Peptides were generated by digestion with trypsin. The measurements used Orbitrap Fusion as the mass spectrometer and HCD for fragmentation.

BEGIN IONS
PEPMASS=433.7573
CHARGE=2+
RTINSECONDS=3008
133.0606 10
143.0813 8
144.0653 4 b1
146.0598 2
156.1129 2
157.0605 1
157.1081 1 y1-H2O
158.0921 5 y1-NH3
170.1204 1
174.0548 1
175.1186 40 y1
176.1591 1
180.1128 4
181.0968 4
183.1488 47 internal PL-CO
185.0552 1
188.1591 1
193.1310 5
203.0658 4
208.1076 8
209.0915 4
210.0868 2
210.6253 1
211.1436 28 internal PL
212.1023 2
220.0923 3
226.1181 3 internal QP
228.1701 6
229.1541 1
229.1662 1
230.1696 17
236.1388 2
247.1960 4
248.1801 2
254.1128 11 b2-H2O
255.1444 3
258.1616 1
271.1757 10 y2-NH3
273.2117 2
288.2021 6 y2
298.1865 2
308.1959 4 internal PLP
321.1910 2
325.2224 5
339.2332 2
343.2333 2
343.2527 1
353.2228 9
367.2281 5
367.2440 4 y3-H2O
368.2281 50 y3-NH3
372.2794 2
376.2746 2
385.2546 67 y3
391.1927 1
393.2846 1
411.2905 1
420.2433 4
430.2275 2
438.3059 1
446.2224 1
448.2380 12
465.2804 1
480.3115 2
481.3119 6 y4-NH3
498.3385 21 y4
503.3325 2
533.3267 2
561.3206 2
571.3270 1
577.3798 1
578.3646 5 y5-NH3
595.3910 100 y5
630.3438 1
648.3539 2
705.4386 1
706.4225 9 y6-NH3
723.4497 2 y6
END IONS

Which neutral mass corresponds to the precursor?
865.500 Da, calculated as (m/z − 1.00728) × 2.

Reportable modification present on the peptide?
Yes, the following: acetylation on the N-terminus.

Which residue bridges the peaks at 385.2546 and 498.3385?
The gap is 113.0839, which matches leucine or isoleucine (L/I), residue mass 113.0841.

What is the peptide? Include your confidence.
(ac)-TQPLPIR - 0.99